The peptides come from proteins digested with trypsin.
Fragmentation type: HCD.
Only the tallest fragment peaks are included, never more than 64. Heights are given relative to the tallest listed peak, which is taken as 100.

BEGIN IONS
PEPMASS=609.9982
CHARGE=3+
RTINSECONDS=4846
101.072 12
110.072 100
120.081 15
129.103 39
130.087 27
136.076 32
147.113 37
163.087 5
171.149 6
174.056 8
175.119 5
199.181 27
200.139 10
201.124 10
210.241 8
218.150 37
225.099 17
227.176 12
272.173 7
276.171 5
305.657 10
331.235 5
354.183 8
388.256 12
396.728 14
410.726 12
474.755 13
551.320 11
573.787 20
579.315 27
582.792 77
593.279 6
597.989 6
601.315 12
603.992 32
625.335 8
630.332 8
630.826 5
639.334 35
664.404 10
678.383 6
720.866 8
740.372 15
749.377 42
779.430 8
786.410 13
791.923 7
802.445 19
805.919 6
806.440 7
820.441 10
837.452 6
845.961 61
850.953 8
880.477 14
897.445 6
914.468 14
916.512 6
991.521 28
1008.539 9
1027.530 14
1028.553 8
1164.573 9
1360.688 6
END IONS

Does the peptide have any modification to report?
Negative.

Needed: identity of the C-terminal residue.
Lysine (K)

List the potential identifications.
1. HSTRQPLQTDIYGLAK | 99%

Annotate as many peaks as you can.
y1 at 147.113, y2 at 218.150, y3 at 331.235, y4 at 388.256, y5 at 551.320, y6 at 664.404, y7 at 779.430, y8 at 880.477, y9 at 1008.539, y14^2 at 802.445, y15^2 at 845.961, b2 at 225.099, b5^2 at 305.657, b6^2 at 354.183, b7 at 820.441, b7^2 at 410.726, b8^2 at 474.755, b10 at 1164.573, b10^2 at 582.792, b11^2 at 639.334, b12^2 at 720.866, b13^2 at 749.377, b14^2 at 805.919, y1-18 at 129.103, y1-17 at 130.087, y2-18 at 200.139, y2-17 at 201.124, y15-17^2 at 837.452, b5-17 at 593.279, b10-18^2 at 573.787, b11-18^2 at 630.332, b11-17^2 at 630.826, b13-18^2 at 740.372, parent-18^3 at 603.992, imm. Q at 101.072, imm. H at 110.072, imm. Y at 136.076